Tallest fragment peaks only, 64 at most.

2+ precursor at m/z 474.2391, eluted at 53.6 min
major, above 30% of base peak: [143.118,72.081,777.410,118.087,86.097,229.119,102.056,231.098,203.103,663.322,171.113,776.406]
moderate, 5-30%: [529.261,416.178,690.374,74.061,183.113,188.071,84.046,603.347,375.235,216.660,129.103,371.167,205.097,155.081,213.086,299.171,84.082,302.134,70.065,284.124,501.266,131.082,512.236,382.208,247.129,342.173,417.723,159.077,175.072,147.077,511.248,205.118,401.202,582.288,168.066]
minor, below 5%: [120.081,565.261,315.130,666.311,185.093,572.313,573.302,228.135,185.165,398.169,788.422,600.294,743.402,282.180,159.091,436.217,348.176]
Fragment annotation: y1 118.09 | y2 247.13 | y3 348.18 | b2 231.10 | b3 302.13 | b4 416.18 | b5 529.26 | b6 600.29 | y2-18 229.12 | y4-18 401.20 | b2-18 213.09 | b3-18 284.12 | b4-18 398.17 | b5-18 511.25 | b5-17 512.24 | b6-18 582.29 | a1 74.06 | a2 203.10 | a5 501.27 | internal-NI 228.14 | internal-ANI 299.17 | internal-EAN 315.13 | Imm-V 72.08 | Imm-E-18 84.05 | Imm-L/I 86.10 | Imm-E 102.06
Interpretation: TEANIATEV (confidence 99%)
Modifications: none
Molecular formula: C39H66N10O17
Calculated monoisotopic mass: 946.4607 Da
Error: +3.1 ppm
Backbone bonds with an ion: 7 of 8
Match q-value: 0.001
Protein: Dedicator of cytokinesis protein 10 (DOCK10, Q96BY6)
Location: 1478-1486
Protein's organism: Homo sapiens
Neutral mass: 946.464 Da
Residues the ladder does not order: T1-E2

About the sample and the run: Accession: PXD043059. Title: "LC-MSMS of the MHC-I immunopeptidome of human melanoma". The sample analysed here came from Homo sapiens. Recorded for this sample: extract: MHC class I immunoprecipitated peptides. Keep in mind that nobody digested this sample with a protease before measuring it. Measured on orbitrap.